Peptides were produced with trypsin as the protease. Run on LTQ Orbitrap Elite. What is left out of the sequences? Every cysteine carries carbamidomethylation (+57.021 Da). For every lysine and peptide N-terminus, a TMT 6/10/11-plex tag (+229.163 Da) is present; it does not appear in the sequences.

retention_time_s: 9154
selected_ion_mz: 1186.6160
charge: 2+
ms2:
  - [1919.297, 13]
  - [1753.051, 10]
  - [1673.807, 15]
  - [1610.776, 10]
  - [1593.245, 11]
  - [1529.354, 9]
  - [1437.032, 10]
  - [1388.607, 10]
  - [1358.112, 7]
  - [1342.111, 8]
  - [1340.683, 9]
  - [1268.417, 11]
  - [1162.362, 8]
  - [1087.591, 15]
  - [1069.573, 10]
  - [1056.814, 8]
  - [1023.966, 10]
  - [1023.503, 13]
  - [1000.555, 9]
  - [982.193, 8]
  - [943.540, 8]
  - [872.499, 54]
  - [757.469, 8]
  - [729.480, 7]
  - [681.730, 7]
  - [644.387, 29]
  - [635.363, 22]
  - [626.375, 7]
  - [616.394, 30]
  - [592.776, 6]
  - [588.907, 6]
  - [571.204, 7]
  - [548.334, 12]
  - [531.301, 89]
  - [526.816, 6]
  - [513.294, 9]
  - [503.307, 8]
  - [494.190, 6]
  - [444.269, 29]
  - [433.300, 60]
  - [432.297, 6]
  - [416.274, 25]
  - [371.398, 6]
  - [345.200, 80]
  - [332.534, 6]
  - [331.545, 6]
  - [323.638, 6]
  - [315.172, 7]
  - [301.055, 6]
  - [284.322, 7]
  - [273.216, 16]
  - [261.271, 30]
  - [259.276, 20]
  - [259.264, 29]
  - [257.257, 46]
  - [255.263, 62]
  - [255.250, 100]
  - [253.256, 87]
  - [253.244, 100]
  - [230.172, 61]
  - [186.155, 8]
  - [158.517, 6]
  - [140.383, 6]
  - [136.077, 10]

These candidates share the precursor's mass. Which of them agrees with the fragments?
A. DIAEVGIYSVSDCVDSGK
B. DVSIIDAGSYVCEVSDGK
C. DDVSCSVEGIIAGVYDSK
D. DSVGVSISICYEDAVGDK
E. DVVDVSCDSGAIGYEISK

DVSIIDAGSYVCEVSDGK (B).

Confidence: fairly confident, 90%
Matched peaks: b3 at 531.301; b1 at 345.200; intact tag at 230.172; y2 at 433.300; b6 at 872.499; a4 at 616.394; b4 at 644.387; b2 at 444.269; a2 at 416.274; y4 at 635.363; b9 at 1087.591; y7 at 1023.503; y3 at 548.334; b9-H2O at 1069.573; immonium Y at 136.077; b8 at 1000.555; b3-H2O at 513.294; a3 at 503.307; b7 at 943.540; b5 at 757.469; b4-H2O at 626.375; a5 at 729.480